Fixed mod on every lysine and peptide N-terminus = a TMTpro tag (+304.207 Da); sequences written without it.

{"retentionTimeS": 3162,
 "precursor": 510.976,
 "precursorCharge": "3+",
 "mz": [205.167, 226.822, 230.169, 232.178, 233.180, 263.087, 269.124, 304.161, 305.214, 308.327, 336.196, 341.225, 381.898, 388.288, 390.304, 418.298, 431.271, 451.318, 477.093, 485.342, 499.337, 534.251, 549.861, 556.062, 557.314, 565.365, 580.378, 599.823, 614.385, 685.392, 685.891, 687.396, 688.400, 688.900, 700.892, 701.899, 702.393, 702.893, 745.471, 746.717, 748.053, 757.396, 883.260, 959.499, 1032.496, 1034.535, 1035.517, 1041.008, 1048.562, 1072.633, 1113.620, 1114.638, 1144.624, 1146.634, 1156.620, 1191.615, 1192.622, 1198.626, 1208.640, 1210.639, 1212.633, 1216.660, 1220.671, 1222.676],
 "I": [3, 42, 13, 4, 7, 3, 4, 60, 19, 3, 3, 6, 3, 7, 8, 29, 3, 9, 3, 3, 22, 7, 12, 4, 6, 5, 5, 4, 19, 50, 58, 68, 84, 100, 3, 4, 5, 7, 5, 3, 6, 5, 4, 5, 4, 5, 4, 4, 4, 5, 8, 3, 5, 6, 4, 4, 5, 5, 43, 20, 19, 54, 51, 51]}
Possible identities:
  IFKTEER [95%]
Calculated monoisotopic mass: 1529.9063 Da
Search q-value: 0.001
Organism: Bdellovibrio bacteriovorus
Precursor neutral mass: 1529.906 Da
Annotated peaks: 304.161 (y2), 305.214 (whole tag), 390.304 (a1), 418.298 (b1), 499.337 (b3^2), 534.251 (y4), 549.861 (b4^2), 557.314 (y6^2), 565.365 (b2), 614.385 (b5^2), 1113.620 (y6)

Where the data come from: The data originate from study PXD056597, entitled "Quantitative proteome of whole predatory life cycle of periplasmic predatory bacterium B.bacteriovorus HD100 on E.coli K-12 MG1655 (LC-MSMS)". Source organism: Bdellovibrio bacteriovorus HD100. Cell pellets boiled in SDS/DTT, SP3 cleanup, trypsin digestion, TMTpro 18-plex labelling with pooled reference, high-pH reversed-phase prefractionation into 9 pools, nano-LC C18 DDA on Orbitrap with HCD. Sample details: strain: HD100 and K-12 MG1655; material: cell pellet; genotype: wild type; medium: Ca/HEPES buffer. For digestion, trypsin was used. The instrument was Orbitrap Fusion Lumos.